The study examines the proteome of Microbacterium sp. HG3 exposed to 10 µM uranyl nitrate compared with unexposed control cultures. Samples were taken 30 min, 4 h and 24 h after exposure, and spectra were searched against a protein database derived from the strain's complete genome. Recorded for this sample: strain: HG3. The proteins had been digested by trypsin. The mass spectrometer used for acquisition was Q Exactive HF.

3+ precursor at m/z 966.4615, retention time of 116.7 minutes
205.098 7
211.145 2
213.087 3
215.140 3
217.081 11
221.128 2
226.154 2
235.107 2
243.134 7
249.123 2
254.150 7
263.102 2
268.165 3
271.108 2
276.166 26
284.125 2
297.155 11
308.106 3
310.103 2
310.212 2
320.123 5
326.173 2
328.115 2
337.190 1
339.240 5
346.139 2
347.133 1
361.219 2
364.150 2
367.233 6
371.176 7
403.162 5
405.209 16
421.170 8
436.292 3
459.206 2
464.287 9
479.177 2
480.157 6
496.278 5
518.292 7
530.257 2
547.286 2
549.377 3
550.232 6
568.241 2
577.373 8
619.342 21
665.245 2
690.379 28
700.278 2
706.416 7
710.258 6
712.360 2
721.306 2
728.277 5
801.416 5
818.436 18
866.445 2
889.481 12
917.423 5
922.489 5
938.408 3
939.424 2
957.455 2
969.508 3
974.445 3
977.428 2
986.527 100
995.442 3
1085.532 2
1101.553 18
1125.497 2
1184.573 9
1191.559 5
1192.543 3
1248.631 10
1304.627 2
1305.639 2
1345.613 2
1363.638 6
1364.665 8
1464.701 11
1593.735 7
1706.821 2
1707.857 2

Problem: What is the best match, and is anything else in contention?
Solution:
- GFDTFC(+57.02)PLGPVIETDFDPAQATIETR, probability 0.99

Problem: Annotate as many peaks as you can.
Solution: 986.527: y9, 690.379: y6, 276.166: y2, 619.342: y5, 1101.553: y10, 818.436: y7, 405.209: y3, 889.481: y8, 297.155: int(PAQ), 1464.701: y13, 217.081: int(DT), 1248.631: y11, 464.287: int(PLGPV), 421.170: b4, 577.373: int(PLGPVI), 518.292: y4, 1593.735: y14, 243.134: int(IE), 205.098: b2, 254.150: int(GPV), 371.176: int(C(+57.02)PL), 710.258: b6-H2O, 367.233: int(LGPV), 1363.638: y12, 550.232: b5-H2O, 1191.559: b11, 320.123: b3, 801.416: y7-NH3, 728.277: b6, 403.162: b4-H2O, 215.140: int(TI), 268.165: int(PLG), 213.087: int(DP), 969.508: y9-NH3, 995.442: b9, 308.106: int(FC(+57.02)), 938.408: b8, 479.177: int(TDFD), 284.125: int(DPA), 1706.821: y15, 346.139: int(FDT-H2O), 310.212: int(PVI), 221.128: int(TF-CO), 263.102: int(FD), 1305.639: b12 13C, 977.428: b9-H2O, 568.241: b5, 235.107: int(FD-CO), 1304.627: b12, 459.206: int(IETD), 249.123: int(TF), 364.150: int(FDT), 700.278: a6, 211.145: int(PL)

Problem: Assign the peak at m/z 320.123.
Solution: m/z 320.123 is labelled b3, which refers to the first 3 residues (GFD), charge 1+.